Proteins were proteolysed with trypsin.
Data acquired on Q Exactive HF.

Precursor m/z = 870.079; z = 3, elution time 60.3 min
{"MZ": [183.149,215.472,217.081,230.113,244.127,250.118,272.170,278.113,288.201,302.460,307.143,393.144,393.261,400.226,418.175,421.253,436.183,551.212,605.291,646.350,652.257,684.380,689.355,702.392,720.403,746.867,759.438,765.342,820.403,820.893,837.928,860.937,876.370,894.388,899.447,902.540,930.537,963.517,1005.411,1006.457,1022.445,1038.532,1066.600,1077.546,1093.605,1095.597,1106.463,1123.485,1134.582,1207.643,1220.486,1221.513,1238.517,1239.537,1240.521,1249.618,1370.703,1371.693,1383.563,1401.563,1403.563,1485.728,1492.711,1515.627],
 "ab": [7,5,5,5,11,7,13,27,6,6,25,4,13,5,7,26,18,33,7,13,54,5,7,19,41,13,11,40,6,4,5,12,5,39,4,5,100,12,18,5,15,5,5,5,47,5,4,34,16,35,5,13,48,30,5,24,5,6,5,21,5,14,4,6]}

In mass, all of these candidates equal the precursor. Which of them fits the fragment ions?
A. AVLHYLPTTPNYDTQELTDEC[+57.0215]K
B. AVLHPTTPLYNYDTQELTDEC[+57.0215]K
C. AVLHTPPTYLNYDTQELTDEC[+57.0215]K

Candidate B, AVLHPTTPLYNYDTQELTDEC[+57.0215]K. Matched b and y ion counts: 16 for A, 18 for B and 16 for C.

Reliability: 99%
Peak annotations: 930.537 b9; 652.257 y5; 1238.517 y10; 1093.605 b10; 720.403 b7; 765.342 y6; 894.388 y7; 1207.643 b11; 1123.485 y9; 551.212 y4; 278.113 YN internal; 421.253 b4; 307.143 y2; 1401.563 y11; 702.392 b7-H2O; 1005.411 y8-NH3; 436.183 y3; 1022.445 y8; 1485.728 b13; 393.261 a4; 418.175 y3-H2O; 250.118 YN-CO internal; 1515.627 y12; 217.081 DT internal; 230.113 TQ internal; 876.370 y7-H2O; 1370.703 b12; 400.226 b8-H2O^2+; 1383.563 y11-H2O; 902.540 a9; 1106.463 y9-NH3